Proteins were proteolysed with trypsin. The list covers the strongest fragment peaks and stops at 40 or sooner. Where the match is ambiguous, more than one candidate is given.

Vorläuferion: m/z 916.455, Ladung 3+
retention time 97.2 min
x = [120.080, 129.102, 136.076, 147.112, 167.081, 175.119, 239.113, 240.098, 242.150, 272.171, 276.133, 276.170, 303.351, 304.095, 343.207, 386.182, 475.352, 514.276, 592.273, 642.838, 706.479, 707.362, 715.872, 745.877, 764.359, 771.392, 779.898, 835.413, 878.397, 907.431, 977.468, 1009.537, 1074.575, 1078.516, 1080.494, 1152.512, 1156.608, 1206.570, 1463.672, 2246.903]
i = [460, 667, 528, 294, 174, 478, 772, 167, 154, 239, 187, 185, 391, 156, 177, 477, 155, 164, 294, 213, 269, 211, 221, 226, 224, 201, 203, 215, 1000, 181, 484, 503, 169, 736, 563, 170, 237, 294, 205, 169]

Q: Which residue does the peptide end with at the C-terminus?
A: K (lysine).

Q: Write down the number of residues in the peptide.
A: 24 residues in total.

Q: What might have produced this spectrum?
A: {"THFKPTPSIFQEQNTINTANEAMK": 0.99}

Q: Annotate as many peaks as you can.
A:
120.080 → imm F
129.102 → y1-H2O
147.112 → y1
239.113 → b2
276.133 → internal-FQ
276.170 → internal-FK
386.182 → b3
514.276 → b4
592.273 → y5
642.838 → b11++
707.362 → b12++
764.359 → y7
771.392 → b13++
878.397 → y8
1009.537 → b9
1156.608 → b10
1206.570 → y11
1463.672 → y13

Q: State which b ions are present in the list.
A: b2, b3, b4, b9, b10, b11, b12 and b13.

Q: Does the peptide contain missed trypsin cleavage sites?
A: There are none.

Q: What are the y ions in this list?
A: y1, y5, y7, y8, y11 and y13.

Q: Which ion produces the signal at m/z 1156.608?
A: Assignment for m/z 1156.608: b10, i.e. the first 10 residues (THFKPTPSIF), charge 1+.